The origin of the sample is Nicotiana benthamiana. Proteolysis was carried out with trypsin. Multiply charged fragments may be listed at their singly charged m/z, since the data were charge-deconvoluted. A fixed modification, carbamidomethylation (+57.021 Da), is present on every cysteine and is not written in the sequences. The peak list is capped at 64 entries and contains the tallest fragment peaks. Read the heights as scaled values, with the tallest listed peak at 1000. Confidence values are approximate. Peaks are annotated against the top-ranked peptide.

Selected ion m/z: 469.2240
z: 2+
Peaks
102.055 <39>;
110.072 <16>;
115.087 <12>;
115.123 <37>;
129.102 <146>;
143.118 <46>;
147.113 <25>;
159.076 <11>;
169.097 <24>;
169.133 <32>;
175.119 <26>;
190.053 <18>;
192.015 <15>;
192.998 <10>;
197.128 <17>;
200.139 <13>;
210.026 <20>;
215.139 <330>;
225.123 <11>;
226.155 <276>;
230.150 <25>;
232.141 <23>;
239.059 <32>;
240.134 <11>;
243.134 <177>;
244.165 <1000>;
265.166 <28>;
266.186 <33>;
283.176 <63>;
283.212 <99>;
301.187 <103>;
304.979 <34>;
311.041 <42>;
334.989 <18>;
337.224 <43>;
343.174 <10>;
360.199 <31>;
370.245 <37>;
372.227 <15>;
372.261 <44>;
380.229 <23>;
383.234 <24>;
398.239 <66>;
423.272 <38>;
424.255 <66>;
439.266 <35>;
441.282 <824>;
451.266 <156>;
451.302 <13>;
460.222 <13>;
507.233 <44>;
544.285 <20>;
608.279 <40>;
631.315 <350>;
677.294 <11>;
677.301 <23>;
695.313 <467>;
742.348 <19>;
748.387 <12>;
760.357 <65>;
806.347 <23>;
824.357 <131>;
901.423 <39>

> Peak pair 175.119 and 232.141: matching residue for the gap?
Between the peaks lies a gap of 57.022, matching glycine (G), for which the residue mass is 57.021.

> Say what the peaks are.
y1 +R at 175.12, y2 +G at 232.14, y3 +Q at 360.20, y4 +M(ox) at 507.23, y5 +T at 608.28, y6 +S at 695.31, y7 +E at 824.36, b2 +LE at 243.13, y3-NH3 at 343.17, y5-CH4SO at 544.29, y6-CH4SO at 631.32, y6-H2O at 677.30, y7-CH4SO at 760.36, y7-H2O at 806.35, b2-H2O at 225.12, a2 at 215.14, precursor-H2O^2+ at 460.22, imm E at 102.06

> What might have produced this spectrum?
LESTM(ox)QGR - very high, 99%

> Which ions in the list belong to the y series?
y1, y2, y3, y4, y5, y6 and y7.

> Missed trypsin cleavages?
None were missed.

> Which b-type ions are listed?
b2.

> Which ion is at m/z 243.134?
The signal at m/z 243.134 is annotated b2: the first 2 residues (LE), charge 1+.